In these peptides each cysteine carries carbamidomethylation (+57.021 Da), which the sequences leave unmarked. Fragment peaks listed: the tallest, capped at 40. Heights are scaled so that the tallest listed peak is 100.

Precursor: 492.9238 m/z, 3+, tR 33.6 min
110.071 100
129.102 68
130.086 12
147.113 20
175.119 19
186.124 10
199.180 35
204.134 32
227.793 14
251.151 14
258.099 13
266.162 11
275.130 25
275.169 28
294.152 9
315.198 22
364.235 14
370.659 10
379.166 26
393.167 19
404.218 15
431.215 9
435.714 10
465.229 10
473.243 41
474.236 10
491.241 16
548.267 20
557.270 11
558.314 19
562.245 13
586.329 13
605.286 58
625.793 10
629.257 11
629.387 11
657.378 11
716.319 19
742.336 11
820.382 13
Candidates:
1. IIHHGVSQGGSEAGK, probability 99%
Mods: none
Chemical formula: C62H101N21O21
Calculated mass: 1475.7481 Da
Error: +1.0 ppm
Matched intensity: 71%
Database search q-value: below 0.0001
Observed mass: 1475.750 Da
Residues the ladder does not order: S7-Q8
Assignments: 147.113 = y1; 204.134 = y2; 275.169 = y3; 404.218 = y4; 491.241 = y5; 548.267 = y6; 605.286 = y7; 820.382 = y9; 557.270 = y12^2+; 625.793 = y13^2+; 364.235 = b3; 251.151 = b4^2+; 558.314 = b5; 657.378 = b6; 129.102 = y1-H2O; 130.086 = y1-NH3; 186.124 = y2-H2O; 473.243 = y5-H2O; 716.319 = y8-NH3; 199.180 = a2; 629.387 = a6; 431.215 = internal HHGV; 110.071 = Imm-H

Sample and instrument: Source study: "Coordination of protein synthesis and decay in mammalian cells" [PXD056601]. Origin (species): Mus musculus. Proteins were proteolysed with trypsin. Acquisition: HCD on Orbitrap Exploris 480.